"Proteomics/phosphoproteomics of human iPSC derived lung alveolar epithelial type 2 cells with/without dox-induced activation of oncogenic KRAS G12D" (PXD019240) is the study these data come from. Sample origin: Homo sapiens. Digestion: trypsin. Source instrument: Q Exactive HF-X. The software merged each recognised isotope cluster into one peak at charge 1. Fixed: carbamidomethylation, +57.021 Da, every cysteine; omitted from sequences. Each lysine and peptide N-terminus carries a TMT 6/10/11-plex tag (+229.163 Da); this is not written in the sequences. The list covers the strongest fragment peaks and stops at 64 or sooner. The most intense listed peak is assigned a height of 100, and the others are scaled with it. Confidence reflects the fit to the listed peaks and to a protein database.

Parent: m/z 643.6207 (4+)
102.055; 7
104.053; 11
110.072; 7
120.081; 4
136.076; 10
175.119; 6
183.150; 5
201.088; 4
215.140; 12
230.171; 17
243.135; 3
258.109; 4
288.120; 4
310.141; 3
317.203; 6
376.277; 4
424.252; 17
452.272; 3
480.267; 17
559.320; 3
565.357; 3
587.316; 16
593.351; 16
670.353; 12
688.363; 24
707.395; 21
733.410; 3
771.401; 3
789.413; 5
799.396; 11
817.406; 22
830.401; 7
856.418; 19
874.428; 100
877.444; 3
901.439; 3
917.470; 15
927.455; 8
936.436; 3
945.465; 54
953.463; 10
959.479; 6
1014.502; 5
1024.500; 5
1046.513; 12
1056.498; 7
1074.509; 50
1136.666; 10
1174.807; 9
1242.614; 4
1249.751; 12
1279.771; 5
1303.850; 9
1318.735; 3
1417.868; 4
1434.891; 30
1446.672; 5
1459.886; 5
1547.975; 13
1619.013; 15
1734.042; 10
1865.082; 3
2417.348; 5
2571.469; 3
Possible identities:
* SYLNMDAIMEAIKKTR, 99%
PTMs: only the fixed ones
Formula: C105[13C]12H198N25[15N]3O31S2
Monoisotopic mass: 2570.4533 Da
Mass error: +0.2 ppm
Bonds covered: 11 of 15
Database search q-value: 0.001
From protein: Propionyl-CoA carboxylase alpha chain, mitochondrial (PCCA, P05165)
Fragment matches:
| m/z | ion |
|---|---|
| 175.12 | y1 |
| 1174.81 | y6 |
| 1303.85 | y7 |
| 1434.89 | y8 |
| 1547.98 | y9 |
| 1619.01 | y10 |
| 1734.04 | y11 |
| 1865.08 | y12 |
| 317.20 | b1 |
| 480.27 | b2 |
| 593.35 | b3 |
| 707.40 | b4 |
| 953.46 | b6 |
| 1024.50 | b7 |
| 1417.87 | y8-NH3 |
| 936.44 | b6-NH3 |
| 452.27 | a2 |
| 565.36 | a3 |
| 2571.47 | precursor |
| 102.06 | immonium E |
| 104.05 | immonium M |
| 136.08 | immonium Y |
| 230.17 | cleaved tag |